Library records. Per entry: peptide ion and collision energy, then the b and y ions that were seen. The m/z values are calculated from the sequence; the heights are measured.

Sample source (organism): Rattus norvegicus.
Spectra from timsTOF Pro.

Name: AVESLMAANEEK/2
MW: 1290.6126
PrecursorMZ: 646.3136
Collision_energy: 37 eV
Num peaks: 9
387.19 960 b4
500.27 999 b5
519.24 584 y4
590.28 272 y5
661.32 934 y6
792.36 324 y7
905.44 700 y8
992.47 675 y9
1121.51 376 y10

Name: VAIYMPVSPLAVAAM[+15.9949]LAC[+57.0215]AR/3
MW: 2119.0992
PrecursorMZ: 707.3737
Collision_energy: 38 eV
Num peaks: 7
477.22 948 y4
771.91 999 y15++
808.38 457 y7
879.42 728 y8
978.49 542 y9
1049.52 660 y10
1071.59 457 b10

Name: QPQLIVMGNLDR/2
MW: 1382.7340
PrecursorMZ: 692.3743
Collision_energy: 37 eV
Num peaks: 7
517.27 784 y4
574.29 658 y5
705.33 278 y6
804.40 847 y7
917.49 822 y8
1030.57 493 y9
1158.63 999 y10

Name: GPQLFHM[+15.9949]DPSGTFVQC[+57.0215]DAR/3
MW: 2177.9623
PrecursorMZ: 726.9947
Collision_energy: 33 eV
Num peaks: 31
246.16 653 y2
374.67 999 y6++
448.21 559 y7++
471.71 818 b8++
498.73 677 y8++
520.24 496 b9++
521.21 535 y4
527.24 787 y9++
543.29 590 b5
563.75 708 b10++
592.26 362 b11++
619.29 826 y11++
642.79 708 b12++
649.27 621 y5
716.32 590 b13++
748.34 771 y6
765.86 425 b14++
892.38 362 y15++
895.41 503 y7
942.41 268 b8
948.92 873 y16++
967.41 456 b17++
996.46 362 y8
1012.95 370 y17++
1039.47 810 b9
1053.48 393 y9
1126.50 488 b10
1140.51 181 y10
1183.52 574 b11
1237.56 614 y11
1284.57 472 b12

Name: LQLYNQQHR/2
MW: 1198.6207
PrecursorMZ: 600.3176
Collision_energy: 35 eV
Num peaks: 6
312.18 132 y2
355.23 215 b3
568.30 999 y4
682.34 640 y5
845.40 475 y6
958.49 331 y7

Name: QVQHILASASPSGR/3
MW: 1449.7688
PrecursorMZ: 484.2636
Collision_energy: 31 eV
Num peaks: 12
319.17 450 y3
395.73 340 b7++
416.23 373 y4
493.25 565 b4
503.26 439 y5
574.29 939 y6
606.34 313 b5
661.33 187 y7
719.42 209 b6
732.36 999 y8
790.46 241 b7
845.45 357 y9

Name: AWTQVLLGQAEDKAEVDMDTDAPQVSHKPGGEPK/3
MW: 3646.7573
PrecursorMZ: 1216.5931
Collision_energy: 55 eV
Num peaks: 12
487.23 398 b4
584.30 858 y6
586.30 477 b5
630.84 628 y12++
666.36 274 y13++
699.38 486 b6
897.43 663 y17++
1004.48 451 y19++
1104.52 212 y21++
1260.67 97 y12
1418.66 637 y27++
1532.74 999 b28++